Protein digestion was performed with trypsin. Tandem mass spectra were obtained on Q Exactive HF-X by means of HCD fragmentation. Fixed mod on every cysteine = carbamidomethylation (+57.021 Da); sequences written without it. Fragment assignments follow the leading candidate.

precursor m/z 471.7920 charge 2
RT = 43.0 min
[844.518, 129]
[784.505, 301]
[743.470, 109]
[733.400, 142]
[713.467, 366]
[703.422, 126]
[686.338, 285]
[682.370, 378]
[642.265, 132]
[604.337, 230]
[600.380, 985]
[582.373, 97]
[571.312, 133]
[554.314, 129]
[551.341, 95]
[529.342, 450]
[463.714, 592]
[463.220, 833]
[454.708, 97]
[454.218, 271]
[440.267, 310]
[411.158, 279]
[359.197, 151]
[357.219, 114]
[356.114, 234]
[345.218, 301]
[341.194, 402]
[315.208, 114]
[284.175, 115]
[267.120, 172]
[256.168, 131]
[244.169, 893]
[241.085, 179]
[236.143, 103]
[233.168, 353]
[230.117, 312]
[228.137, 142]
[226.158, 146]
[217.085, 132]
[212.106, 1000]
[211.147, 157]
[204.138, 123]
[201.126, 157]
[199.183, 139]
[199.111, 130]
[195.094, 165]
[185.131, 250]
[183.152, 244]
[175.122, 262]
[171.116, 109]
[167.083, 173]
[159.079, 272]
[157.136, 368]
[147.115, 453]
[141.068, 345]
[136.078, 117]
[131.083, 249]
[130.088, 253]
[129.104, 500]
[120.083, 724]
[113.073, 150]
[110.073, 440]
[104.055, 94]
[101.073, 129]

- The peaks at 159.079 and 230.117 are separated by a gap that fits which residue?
  Difference 71.038, in line with alanine (A) (residue mass 71.037).

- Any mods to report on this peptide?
  No reportable modification.

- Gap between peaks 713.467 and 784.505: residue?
  The distance between the peaks is 71.038, which fits the residue mass of alanine (A), 71.037.

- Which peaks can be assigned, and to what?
  m/z 147.115: y1 +K
m/z 244.169: y2 +P
m/z 345.218: y3 +T
m/z 529.342: y5 +AL
m/z 600.380: y6 +A
m/z 713.467: y7 +L
m/z 784.505: y8 +A
m/z 159.079: b2 +GT
m/z 230.117: b3 +A
m/z 129.104: y1-H2O
m/z 130.088: y1-NH3
m/z 226.158: y2-H2O
m/z 256.168: y5-H2O 2+
m/z 582.373: y6-H2O
m/z 141.068: b2-H2O
m/z 212.106: b3-H2O
m/z 131.083: a2
m/z 357.219: int(TALA)

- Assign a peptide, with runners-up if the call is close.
  1) GTALAALTPK | 99%